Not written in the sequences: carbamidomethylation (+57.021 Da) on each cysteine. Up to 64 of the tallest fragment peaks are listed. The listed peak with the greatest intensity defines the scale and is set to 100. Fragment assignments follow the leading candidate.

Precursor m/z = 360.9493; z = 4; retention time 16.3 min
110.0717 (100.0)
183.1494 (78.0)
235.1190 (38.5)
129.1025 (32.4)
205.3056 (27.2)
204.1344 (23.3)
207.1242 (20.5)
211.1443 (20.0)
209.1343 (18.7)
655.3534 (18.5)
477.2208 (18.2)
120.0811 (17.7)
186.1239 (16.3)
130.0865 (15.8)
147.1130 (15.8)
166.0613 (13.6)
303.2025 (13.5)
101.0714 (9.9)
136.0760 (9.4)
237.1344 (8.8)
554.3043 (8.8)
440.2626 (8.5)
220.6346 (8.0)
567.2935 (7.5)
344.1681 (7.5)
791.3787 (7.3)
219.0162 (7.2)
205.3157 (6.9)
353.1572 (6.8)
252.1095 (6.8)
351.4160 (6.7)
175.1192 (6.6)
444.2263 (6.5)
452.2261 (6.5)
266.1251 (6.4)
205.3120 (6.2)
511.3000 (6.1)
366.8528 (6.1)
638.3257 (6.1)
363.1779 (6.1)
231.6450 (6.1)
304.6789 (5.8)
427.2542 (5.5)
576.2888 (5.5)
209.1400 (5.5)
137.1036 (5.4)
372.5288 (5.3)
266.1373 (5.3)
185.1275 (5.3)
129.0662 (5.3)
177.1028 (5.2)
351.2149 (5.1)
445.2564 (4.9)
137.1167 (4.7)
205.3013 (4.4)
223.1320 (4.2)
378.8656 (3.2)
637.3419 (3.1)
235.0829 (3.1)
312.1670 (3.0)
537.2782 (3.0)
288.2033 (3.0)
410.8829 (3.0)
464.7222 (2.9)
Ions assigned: 147.1130 y1; 204.1344 y2; 303.2025 y3; 440.2626 y4; 220.6346 y4²⁺; 554.3043 y5; 655.3534 y6; 567.2935 y10²⁺; 410.8829 y11³⁺; 211.1443 b2; 445.2564 b4; 223.1320 b4²⁺; 129.1025 y1-H2O; 130.0865 y1-NH3; 186.1239 y2-H2O; 537.2782 y5-NH3; 637.3419 y6-H2O; 638.3257 y6-NH3; 183.1494 a2; 207.1242 int. PH-CO; 209.1400 int. HV-CO; 235.1190 int. PH; 237.1344 int. HV; 252.1095 int. NH; 266.1251 int. HQ; 353.1572 int. TNH; 363.1779 int. PHQ; 452.2261 int. VTNH; 477.2208 int. PHQN; 576.2888 int. PHQNV; 101.0714 imm Q; 110.0717 imm H
Putative peptide: PLPHQNVTNHVGK
Conf.: 99%
Calculated mass: 1439.7633 Da
Error: +3.3 ppm
Intensity explained: 70%
Bonds covered: 9 of 12
Protein match: Wings apart-like protein homolog (WAPL, Q7Z5K2)
Protein positions: 912-924
Precursor neutral mass: 1439.768 Da

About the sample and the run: The sample analysed here came from Homo sapiens. Recorded for this sample: strain: HEK293; material: cells; method: SILAC labelling; fraction: 03. Cleavage enzyme: trypsin. Fragmentation = HCD.